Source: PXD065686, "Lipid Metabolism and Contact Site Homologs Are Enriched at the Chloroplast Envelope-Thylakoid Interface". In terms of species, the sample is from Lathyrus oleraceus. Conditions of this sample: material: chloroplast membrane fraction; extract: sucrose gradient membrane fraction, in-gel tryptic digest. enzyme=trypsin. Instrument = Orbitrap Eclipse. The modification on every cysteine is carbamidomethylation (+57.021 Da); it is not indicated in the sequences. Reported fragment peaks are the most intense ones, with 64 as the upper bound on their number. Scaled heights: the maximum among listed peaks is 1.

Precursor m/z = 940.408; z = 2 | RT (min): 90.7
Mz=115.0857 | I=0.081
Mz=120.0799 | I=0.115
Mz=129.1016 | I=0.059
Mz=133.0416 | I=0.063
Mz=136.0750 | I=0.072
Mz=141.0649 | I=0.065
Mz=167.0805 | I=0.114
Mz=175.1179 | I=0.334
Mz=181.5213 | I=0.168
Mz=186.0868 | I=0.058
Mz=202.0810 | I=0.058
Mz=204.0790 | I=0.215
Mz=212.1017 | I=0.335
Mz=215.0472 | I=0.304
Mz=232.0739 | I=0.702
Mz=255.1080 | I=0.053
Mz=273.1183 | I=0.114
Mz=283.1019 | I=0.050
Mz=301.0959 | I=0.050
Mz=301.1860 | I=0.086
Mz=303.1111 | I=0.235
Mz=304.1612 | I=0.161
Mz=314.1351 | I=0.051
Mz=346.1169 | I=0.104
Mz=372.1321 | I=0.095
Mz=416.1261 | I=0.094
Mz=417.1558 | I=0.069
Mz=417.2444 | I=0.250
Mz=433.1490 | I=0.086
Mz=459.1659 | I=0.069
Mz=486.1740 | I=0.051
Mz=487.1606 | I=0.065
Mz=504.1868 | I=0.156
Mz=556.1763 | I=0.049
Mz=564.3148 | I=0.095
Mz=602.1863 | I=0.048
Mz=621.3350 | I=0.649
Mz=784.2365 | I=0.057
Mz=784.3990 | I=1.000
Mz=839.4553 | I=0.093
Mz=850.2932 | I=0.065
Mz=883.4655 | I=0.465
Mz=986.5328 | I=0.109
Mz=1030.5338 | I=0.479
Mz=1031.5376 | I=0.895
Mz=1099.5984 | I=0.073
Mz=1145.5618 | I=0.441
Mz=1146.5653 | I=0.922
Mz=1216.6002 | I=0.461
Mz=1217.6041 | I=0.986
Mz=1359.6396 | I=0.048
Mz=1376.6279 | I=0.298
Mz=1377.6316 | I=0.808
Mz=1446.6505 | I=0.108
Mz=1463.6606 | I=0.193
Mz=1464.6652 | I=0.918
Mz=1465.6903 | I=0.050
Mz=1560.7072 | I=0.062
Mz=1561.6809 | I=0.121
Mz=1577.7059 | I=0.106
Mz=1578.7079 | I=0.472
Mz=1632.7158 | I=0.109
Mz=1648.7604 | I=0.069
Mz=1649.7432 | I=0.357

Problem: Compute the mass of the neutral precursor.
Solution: 1878.801 Da, which is the difference m/z − 1.00728 multiplied by 2.

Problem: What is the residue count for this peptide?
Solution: A total of 16 residues.

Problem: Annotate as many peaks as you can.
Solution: y1 +R = 175.12; y2 +E = 304.16; y3 +L = 417.24; y4 +F = 564.31; y5 +G = 621.34; y6 +Y = 784.40; y7 +V = 883.47; y8 +F = 1030.53; y9 +D = 1145.56; y10 +A = 1216.60; y11 +C = 1376.63; y12 +S = 1463.66; y13 +N = 1577.71; b2 +AC = 232.07; b3 +A = 303.11; b4 +N = 417.16; b5 +S = 504.19; b5-H2O = 486.17; b5-NH3 = 487.16; a2 = 204.08; internal-AN = 186.09; internal-NS = 202.08; internal-ANS-H2O = 255.11; internal-ANS = 273.12; internal-CAN = 346.12; internal-CANS = 433.15; imm(F) = 120.08; imm(C(cam)) = 133.04; imm(Y) = 136.08

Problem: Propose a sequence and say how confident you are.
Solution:
1. ACANSCADFVYGFLER, probability 0.99

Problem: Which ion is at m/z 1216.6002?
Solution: Assignment for m/z 1216.6002: y10, i.e. the last 10 residues (ADFVYGFLER), charge 1+.